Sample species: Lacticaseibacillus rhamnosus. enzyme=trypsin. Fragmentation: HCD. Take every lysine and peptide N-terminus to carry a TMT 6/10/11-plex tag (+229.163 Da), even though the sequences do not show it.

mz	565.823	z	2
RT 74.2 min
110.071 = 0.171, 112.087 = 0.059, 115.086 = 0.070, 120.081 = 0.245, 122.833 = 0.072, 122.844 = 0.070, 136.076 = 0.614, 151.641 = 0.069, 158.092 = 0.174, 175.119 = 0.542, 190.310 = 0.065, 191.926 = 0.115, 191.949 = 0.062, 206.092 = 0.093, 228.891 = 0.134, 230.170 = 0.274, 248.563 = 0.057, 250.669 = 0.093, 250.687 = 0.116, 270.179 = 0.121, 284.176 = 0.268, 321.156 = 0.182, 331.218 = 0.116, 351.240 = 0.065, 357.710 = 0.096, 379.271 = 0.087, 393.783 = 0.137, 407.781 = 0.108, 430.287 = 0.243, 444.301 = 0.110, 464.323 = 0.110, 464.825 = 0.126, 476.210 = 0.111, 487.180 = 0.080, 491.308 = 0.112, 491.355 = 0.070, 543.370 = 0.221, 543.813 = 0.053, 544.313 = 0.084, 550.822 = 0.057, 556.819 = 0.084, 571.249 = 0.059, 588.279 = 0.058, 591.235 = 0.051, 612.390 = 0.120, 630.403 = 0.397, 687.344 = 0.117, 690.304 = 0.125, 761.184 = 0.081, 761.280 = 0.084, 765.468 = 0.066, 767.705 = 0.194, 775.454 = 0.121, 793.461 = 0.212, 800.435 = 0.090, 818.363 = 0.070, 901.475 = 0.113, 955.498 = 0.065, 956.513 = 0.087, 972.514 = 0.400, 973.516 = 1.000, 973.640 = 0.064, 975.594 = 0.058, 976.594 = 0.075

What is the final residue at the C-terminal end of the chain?
It is arginine (R).

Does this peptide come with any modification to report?
No modification to report.

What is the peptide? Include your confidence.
{"TLVSYYR": "99%"}

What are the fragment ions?
- 175.12: y1
- 588.28: y4
- 687.34: y5
- 800.44: y6
- 331.22: b1
- 444.30: b2
- 543.37: b3
- 630.40: b4
- 793.46: b5
- 956.51: b6
- 158.09: y1-17
- 321.16: y2-17
- 571.25: y4-17
- 612.39: b4-18
- 775.45: b5-18
- 765.47: a5
- 556.82: prec-18(2+)
- 112.09: R-17 immonium
- 136.08: Y immonium
- 230.17: cleaved tag

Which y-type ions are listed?
y1, y4, y5 and y6.

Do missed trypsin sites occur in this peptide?
Missed sites: 0.

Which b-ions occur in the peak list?
b1, b2, b3, b4, b5 and b6.